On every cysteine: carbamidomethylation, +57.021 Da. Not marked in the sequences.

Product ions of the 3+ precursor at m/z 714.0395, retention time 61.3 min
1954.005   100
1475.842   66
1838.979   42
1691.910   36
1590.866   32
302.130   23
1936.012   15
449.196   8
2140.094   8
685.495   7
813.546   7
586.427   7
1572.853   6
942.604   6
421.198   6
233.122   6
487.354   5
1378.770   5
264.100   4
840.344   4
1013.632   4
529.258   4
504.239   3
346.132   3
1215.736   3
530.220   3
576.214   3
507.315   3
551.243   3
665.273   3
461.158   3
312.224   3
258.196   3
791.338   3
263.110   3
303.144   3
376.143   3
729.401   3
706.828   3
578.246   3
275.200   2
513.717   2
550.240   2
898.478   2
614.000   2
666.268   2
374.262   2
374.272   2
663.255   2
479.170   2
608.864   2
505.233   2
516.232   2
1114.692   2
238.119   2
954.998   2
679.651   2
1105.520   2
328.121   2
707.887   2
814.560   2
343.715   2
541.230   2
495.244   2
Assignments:
m/z 302.130: b(3)+
m/z 312.224: int VVI
m/z 374.272: y(3)+
m/z 449.196: b(4)+
m/z 487.354: y(4)+
m/z 507.315: y(9)++
m/z 550.240: b(5)+
m/z 586.427: y(5)+
m/z 665.273: b(6)+
m/z 685.495: y(6)+
m/z 813.546: y(7)+
m/z 942.604: y(8)+
m/z 1013.632: y(9)+
m/z 1114.692: y(10)+
m/z 1215.736: y(11)+
m/z 1378.770: y(12)+
m/z 1475.842: y(13)+
m/z 1572.853: y(14)-H2O+
m/z 1590.866: y(14)+
m/z 1691.910: y(15)+
m/z 1838.979: y(16)+
m/z 1936.012: y(17)-H2O+
m/z 1954.005: y(17)+
m/z 2140.094: precursor+
Top hit: SVDFTDPYTTAEQVVIVKK (very strong, 99%)
Modified residues: none
Chemical formula: C97H154N22O32
Calculated monoisotopic mass: 2139.1100 Da
Precursor mass error: -6.2 ppm
Intensity explained: 78%
Bond coverage: 15 of 18
Observed mass: 2139.097 Da
Residues whose order the peaks leave open: S1-V2, V17-K19

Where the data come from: Enzyme used for proteolysis: trypsin.